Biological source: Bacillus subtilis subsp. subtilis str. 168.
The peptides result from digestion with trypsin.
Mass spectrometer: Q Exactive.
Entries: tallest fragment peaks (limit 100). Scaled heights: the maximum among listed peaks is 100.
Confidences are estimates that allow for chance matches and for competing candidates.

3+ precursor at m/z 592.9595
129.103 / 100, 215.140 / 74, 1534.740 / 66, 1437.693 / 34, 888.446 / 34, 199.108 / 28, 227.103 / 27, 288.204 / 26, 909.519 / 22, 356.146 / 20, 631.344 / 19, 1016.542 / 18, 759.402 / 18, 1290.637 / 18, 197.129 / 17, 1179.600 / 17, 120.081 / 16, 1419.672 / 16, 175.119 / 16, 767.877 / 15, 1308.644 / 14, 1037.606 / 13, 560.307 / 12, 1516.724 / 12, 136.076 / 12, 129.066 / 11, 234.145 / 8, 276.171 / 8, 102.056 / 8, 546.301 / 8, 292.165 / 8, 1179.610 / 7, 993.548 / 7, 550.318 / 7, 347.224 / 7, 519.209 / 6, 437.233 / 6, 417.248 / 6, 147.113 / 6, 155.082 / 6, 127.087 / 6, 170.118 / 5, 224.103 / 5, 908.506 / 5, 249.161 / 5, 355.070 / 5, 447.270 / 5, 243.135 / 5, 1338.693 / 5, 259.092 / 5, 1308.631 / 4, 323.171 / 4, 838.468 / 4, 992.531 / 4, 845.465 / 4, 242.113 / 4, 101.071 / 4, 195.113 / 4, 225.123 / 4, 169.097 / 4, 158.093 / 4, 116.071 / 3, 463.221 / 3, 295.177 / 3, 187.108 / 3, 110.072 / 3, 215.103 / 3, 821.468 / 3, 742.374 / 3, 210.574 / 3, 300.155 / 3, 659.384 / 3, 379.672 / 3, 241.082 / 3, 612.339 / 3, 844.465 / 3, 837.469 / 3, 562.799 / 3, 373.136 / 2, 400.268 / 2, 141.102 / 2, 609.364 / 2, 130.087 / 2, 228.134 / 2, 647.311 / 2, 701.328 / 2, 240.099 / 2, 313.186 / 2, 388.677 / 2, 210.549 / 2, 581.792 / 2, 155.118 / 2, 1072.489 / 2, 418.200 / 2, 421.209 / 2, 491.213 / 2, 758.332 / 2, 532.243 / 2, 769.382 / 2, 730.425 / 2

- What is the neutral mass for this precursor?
  In daltons, 1775.857, from (m/z − 1.00728) × 3.

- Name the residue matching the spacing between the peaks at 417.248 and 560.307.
  A difference of 143.059 is observed; it matches glutamate (E) with methylation, residue mass 143.058.

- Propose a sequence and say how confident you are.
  {"EIPEEYKEQAE[Methyl]ELR": "85%"}

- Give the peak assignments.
  101.071 [imm(Q)], 102.056 [a1], 136.076 [imm(Y)], 158.093 [y1-NH3], 175.119 [y1], 187.108 [int AE[Methyl]-CO], 199.108 [int PE-CO], 215.103 [int AE[Methyl]], 215.140 [a2], 225.123 [b2-H2O], 227.103 [int PE], 241.082 [int EE-H2O], 243.135 [b2], 259.092 [int EE], 288.204 [y2], 292.165 [int YK], 356.146 [int PEE], 417.248 [y3], 421.209 [int EYK], 519.209 [int PEEY], 560.307 [y4], 581.792 [y9-NH3^2], 631.344 [y5], 647.311 [int PEEYK], 742.374 [y6-NH3], 759.402 [y6], 767.877 [y12^2], 888.446 [y7], 1016.542 [y8], 1179.600 [y9], 1290.637 [y10-H2O], 1308.644 [y10], 1419.672 [y11-H2O], 1437.693 [y11], 1516.724 [y12-H2O], 1534.740 [y12]

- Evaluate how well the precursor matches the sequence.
  That is an error of -0.6 ppm, since the calculated m/z is 592.9599.

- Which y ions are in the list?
  y1, y2, y3, y4, y5, y6, y7, y8, y9, y10, y11 and y12.

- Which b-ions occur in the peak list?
  b2.